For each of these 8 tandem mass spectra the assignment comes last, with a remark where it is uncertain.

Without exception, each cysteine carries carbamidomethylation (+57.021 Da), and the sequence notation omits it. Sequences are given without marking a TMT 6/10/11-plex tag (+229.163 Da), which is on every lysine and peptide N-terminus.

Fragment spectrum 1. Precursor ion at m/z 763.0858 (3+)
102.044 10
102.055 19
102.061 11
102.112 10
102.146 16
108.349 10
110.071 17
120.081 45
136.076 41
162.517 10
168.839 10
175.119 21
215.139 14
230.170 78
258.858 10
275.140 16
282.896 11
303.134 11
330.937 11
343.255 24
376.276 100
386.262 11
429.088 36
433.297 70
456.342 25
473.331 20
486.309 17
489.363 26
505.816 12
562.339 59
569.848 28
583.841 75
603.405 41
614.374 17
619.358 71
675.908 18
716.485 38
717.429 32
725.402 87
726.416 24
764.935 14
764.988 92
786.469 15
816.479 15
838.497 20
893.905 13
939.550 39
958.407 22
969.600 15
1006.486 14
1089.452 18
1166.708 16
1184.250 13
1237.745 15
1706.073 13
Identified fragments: -
Candidates: no reliable match

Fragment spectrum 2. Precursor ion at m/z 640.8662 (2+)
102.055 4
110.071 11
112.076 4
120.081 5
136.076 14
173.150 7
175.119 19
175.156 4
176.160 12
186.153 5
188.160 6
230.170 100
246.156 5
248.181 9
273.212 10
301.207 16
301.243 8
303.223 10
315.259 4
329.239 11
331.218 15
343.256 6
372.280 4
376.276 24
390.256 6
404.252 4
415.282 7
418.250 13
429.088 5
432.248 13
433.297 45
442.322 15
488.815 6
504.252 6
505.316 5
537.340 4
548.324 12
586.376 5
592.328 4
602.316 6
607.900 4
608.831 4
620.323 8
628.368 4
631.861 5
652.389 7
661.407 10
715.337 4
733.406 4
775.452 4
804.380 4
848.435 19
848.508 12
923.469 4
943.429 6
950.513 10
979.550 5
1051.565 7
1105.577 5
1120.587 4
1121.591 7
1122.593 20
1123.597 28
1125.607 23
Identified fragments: -
Candidates: no confident match

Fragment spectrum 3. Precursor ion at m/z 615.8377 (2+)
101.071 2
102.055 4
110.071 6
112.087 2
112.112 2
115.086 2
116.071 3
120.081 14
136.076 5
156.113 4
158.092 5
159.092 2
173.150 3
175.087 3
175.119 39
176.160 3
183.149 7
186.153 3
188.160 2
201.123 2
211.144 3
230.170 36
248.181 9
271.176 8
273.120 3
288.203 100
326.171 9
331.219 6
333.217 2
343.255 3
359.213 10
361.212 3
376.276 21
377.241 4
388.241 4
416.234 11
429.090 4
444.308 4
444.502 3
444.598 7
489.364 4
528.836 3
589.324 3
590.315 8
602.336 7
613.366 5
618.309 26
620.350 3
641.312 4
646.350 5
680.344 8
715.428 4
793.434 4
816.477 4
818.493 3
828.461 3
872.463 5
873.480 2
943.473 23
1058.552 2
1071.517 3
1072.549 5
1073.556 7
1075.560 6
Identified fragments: -
Candidates: no reliable match

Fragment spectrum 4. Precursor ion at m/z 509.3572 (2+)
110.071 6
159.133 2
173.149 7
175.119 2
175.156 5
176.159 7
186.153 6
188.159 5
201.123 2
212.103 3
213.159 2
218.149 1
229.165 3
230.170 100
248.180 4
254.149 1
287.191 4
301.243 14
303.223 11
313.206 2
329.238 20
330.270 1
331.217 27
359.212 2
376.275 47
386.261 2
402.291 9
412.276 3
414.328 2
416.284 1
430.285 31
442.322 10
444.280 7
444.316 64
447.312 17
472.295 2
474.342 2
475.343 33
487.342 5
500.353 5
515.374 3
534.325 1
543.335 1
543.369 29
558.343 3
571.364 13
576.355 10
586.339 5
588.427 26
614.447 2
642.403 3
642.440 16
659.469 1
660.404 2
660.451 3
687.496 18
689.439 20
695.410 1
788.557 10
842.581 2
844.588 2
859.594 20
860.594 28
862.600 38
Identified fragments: -
Candidates: no reliable match

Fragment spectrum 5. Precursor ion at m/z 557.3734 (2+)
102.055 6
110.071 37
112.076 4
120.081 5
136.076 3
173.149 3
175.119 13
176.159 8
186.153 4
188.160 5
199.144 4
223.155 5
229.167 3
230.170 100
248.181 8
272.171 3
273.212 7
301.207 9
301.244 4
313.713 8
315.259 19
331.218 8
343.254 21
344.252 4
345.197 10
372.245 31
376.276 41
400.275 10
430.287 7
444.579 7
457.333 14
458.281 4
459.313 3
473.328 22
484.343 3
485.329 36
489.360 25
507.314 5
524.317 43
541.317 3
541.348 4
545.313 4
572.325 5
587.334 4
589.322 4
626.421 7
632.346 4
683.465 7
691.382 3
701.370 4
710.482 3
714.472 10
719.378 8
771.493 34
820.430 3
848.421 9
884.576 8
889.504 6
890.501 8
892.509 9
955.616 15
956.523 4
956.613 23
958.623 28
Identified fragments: -
Candidates: none found

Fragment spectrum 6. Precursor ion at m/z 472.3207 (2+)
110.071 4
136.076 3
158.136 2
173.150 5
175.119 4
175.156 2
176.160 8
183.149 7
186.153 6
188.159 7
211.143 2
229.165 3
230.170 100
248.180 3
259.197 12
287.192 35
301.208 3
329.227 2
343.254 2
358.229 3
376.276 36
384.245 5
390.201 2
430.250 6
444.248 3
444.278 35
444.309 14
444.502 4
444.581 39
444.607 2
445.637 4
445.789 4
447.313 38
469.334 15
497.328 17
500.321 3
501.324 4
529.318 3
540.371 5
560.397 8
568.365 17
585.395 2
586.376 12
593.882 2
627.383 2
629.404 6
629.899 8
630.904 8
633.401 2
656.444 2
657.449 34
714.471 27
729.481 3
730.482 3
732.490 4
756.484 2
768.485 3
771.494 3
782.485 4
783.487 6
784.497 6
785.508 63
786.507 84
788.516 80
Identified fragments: -
Candidates: unassigned

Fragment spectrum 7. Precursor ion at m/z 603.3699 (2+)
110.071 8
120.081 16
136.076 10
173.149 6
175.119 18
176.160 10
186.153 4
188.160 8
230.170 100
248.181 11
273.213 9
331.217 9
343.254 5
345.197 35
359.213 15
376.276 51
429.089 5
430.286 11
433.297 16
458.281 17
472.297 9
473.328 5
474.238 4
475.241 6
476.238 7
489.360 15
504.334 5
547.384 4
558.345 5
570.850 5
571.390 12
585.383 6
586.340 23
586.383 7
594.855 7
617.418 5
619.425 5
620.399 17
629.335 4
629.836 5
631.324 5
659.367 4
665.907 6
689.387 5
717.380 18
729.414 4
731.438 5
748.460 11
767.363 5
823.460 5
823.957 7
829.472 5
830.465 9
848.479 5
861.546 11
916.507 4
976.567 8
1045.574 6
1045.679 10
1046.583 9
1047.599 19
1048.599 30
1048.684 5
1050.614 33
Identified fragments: -
Candidates: not identified

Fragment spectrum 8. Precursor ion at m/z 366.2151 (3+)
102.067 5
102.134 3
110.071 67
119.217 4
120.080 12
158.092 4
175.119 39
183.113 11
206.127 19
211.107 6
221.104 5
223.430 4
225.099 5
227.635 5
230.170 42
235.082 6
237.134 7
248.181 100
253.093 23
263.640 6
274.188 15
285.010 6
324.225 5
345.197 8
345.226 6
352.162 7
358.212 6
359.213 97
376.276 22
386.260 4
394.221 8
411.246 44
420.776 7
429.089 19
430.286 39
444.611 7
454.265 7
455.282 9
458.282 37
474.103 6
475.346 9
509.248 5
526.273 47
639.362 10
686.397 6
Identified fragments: -
Candidates: no confident match

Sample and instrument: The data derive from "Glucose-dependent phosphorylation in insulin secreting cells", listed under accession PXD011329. The sample is from Rattus norvegicus. RIPA lysis, TCEP reduction, iodoacetamide alkylation, methanol/chloroform precipitation, trypsin/LysC digestion, TMT10plex labelling and pooling, TiO2 phosphopeptide enrichment; nano RP-LC MS/MS on an LTQ Orbitrap Elite with C18 PepMap columns. Proteins were subjected to digestion with trypsin. For these measurements the instrument was LTQ Orbitrap Elite.